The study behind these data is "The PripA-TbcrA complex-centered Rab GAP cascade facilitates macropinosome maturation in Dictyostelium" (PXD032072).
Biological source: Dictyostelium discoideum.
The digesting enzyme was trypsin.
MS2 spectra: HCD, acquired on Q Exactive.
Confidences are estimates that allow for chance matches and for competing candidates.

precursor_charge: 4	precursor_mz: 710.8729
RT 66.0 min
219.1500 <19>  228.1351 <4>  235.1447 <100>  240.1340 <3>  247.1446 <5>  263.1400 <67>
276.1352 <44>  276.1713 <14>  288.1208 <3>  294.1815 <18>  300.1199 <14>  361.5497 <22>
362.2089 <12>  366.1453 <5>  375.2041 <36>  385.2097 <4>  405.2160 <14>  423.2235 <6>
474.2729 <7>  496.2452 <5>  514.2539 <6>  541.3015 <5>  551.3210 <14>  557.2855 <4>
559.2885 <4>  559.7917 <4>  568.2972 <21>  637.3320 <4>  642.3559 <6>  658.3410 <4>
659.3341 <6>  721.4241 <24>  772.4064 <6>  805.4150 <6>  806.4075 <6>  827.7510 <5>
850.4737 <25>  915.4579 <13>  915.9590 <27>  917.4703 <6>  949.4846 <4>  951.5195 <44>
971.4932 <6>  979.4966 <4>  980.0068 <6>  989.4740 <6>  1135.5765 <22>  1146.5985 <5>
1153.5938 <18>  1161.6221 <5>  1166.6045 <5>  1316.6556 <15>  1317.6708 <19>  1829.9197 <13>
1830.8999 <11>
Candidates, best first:
  VYVFQVFKPSDLTYW(+15.99)TEGLKEFK (0.90)
Molecular formula: C138H198N28O37 | Mass error: +5.4 ppm | Cleavages seen: 14 of 22 | Protein: PH domain-containing protein DDB_G0275795 (DDB_G0275795, Q1ZXL0) | Protein positions: 193-215 | Protein's organism: Dictyostelium discoideum | Order taken from the database: V1-Y2, V6-F7, P9-T13, G18-L19, F22-K23
Fragment ions:
235.1447	a(2)
263.1400	b(2)
951.5195	y(8)
276.1352	int(FQ)
375.2041	int(VFQ)
915.9590	y(15)++ iso1
850.4737	y(7)
721.4241	y(6)
1135.5765	y(9)-H2O
568.2972	y(9)-H2O++
219.1500	int(VF-CO)
1153.5938	y(9)
294.1815	y(2)
1316.6556	y(10)
276.1713	y(2)-H2O
300.1199	int(PSD)
551.3210	y(4)
405.2160	y(3)-H2O
1829.9197	y(15)
915.4579	y(15)++
362.2089	b(3)
474.2729	int(VFQV)
423.2235	y(3)
514.2539	int(PSDLT)
980.0068	y(16)++ iso1
366.1453	int(YW(+15.99))
247.1446	int(VF)
1166.6045	y(19)++
979.4966	y(16)++
228.1351	int(QV)
637.3320	b(5)
288.1208	int(TEG)